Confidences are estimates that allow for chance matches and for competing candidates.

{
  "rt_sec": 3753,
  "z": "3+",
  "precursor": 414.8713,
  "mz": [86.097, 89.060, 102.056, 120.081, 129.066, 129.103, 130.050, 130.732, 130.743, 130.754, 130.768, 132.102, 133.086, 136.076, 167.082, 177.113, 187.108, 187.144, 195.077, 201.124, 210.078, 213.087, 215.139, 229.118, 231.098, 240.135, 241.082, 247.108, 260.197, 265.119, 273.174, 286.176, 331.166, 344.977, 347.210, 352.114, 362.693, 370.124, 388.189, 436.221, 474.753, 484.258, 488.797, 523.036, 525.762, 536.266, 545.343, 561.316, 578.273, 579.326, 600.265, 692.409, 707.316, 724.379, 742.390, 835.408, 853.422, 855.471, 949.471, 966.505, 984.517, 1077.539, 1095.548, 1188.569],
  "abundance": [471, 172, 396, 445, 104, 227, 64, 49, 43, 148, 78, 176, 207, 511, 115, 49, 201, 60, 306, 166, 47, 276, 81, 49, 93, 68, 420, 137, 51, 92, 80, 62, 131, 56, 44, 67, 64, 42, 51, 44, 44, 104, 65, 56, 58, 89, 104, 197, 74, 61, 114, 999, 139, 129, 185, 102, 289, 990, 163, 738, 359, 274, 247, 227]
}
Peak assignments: immonium L/I at 86.097, a1 at 102.056, immonium F at 120.081, y1 at 132.102, immonium Y at 136.076, a2 at 231.098, b2-H2O at 241.082, y2 at 260.197, y4++ at 273.174, b3-H2O at 370.124, y4 at 545.343, int FREK at 561.316, y5 at 692.409, y6 at 855.471, y7-H2O at 966.505, y7 at 984.517, y8-H2O at 1095.548
First choice: EEEYFREKL (confidence 0.99)
Modifications: none
Precursor error: -0.6 ppm
Backbone bonds with an ion: 6 of 8
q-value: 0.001
Source protein: DNA mismatch repair protein Msh6 (MSH6, P52701)
Protein's organism: Homo sapiens
Order taken from the database: R6-E7

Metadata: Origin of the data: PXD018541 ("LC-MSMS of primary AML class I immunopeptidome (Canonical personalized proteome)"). The sample comes from Homo sapiens. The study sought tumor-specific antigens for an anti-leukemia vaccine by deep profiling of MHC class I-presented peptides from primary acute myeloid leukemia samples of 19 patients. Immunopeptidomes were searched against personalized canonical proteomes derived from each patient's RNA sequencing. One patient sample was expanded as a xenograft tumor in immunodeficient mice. Experimental condition: material: xenograft tumor from NSG mouse; clinical group: acute myeloid leukemia; extract: MHC class I peptides. The samples were not digested with a protease. MS instrument: Q Exactive HF.